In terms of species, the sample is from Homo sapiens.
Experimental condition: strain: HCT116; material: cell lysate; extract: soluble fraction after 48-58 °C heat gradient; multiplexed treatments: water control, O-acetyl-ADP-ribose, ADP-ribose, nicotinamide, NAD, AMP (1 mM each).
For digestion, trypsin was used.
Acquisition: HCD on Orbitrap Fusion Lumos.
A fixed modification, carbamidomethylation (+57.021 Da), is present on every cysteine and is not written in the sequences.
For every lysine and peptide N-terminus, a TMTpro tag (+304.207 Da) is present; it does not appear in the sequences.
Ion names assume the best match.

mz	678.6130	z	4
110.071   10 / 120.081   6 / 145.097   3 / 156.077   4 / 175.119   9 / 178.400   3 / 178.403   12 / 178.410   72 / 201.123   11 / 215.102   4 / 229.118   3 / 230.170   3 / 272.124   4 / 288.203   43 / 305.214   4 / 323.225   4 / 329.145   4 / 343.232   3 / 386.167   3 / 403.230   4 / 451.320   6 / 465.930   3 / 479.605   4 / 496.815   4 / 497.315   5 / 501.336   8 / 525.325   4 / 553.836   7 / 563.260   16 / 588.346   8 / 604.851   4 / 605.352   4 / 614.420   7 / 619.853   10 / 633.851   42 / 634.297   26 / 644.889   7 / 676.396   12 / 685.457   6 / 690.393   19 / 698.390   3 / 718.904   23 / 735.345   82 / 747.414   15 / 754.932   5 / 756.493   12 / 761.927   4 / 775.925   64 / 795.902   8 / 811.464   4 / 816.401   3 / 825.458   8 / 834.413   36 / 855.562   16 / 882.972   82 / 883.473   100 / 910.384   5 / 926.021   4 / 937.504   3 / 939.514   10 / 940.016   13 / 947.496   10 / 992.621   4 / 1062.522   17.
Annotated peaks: y(1) +R at 175.119 | y(2) +I at 288.203 | y(3) +D at 403.230 | y(4) +C at 563.260 | y(5) +A at 634.297 | y(6) +T at 735.345 | y(7) +V at 834.413 | y(8) +L at 947.496 | y(9) +D at 1062.522 | b(2) +PV at 501.336 | b(3) +I at 614.420 | b(4) +A at 685.457 | b(5) +A at 756.493 | b(6) +V at 855.562 | b(7) +H at 992.621 | b(7)++ at 496.815 | b(8)++ +G at 525.325 | b(9)++ +G at 553.836 | b(10)++ +C at 633.851 | b(11)++ +I at 690.393 | b(12)++ +G at 718.904 | b(13)++ +G at 747.414 | b(14)++ +G at 775.925 | b(15)++ +V at 825.458 | b(16)++ +D at 882.972 | b(17)++ +L at 939.514 | y(7)-H2O at 816.401 | internal VT at 201.123 | internal VD at 215.102 | internal DL at 229.118 | internal GVD at 272.124 | internal GGVD at 329.145 | Imm-H at 110.071 | cleaved tag at 305.214 | b(7)++ isotope at 497.315 | b(16)++ isotope at 883.473 | b(17)++ isotope at 940.016
Plausible peptides:
1. PVIAAVHGGCIGGGVDLVTACDIR (99%)
Calculated mass: 2710.4219 Da
Mass error: +0.4 ppm
Intensity explained: 78%
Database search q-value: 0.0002
Protein: Delta(3,5)-Delta(2,4)-dienoyl-CoA isomerase, mitochondrial (ECH1, Q13011)
Residues: 162-185
Organism: Homo sapiens
Neutral mass: 2710.423 Da
Order not shown by the fragments: P1-V2